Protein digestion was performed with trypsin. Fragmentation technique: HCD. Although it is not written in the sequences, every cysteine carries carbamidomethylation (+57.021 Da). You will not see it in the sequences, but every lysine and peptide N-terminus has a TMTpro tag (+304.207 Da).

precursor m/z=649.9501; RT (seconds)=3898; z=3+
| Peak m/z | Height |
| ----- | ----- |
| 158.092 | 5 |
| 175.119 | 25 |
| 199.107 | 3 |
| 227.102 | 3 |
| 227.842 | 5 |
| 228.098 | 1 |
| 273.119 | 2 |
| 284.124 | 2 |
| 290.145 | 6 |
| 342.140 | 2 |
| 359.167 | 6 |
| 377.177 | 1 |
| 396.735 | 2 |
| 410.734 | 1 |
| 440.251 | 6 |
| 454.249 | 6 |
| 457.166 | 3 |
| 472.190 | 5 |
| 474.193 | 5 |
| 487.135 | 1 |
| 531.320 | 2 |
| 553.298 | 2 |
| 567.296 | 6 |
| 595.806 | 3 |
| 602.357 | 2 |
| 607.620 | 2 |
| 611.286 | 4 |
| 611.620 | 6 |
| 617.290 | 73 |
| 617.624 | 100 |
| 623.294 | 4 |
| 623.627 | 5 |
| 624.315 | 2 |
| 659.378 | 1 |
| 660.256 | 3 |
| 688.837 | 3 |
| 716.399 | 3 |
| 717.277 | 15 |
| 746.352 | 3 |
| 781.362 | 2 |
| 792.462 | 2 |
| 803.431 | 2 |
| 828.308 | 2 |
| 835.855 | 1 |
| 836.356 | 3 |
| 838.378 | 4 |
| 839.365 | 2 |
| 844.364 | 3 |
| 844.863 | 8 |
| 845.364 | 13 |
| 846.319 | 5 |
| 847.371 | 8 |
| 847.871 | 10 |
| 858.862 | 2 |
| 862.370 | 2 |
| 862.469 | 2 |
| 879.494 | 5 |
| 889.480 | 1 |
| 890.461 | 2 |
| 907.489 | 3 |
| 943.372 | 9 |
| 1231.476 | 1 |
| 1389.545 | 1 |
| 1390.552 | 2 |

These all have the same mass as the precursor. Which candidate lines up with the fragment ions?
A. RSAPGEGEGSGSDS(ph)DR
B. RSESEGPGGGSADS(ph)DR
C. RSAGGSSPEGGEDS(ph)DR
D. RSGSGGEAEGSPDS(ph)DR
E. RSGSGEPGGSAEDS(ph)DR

C, that is, RSAGGSSPEGGEDS(ph)DR. For the b and y ions, the match counts are 4 for A, 4 for B, 10 for C, 4 for D and 5 for E.

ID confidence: 99%
Peak identities: 158.09: y(1)-NH3+, 175.12: y(1)+, 199.11: internal-PE-CO, 227.10: internal-PE, 273.12: y(2)-NH3+, 284.12: internal-PEG, 290.15: y(2)+, 359.17: y(3)-H3PO4+, 410.73: b(6)++, 454.25: b(7)++, 472.19: y(9)-H3PO4++, 474.19: y(4)-H3PO4+, 531.32: b(2)-NH3+, 567.30: b(9)++, 595.81: b(10)++, 602.36: b(3)-NH3+, 617.29: precursor-H3PO4+++, 617.62: precursor-H3PO4+++ 13C, 624.32: b(11)++, 659.38: b(4)-NH3+, 660.26: y(6)-H3PO4+, 688.84: b(12)++, 716.40: b(5)-NH3+, 717.28: y(7)-H3PO4+, 746.35: b(13)++, 803.43: b(6)-NH3+, 838.38: b(15)-H3PO4++, 846.32: y(8)-H3PO4+, 879.49: a(7)+, 889.48: b(7)-H2O+, 890.46: b(7)-NH3+, 907.49: b(7)+, 943.37: y(9)-H3PO4+, 1231.48: y(13)-H3PO4+, 1389.55: y(15)-H3PO4+, 1390.55: y(15)-H3PO4+ 13C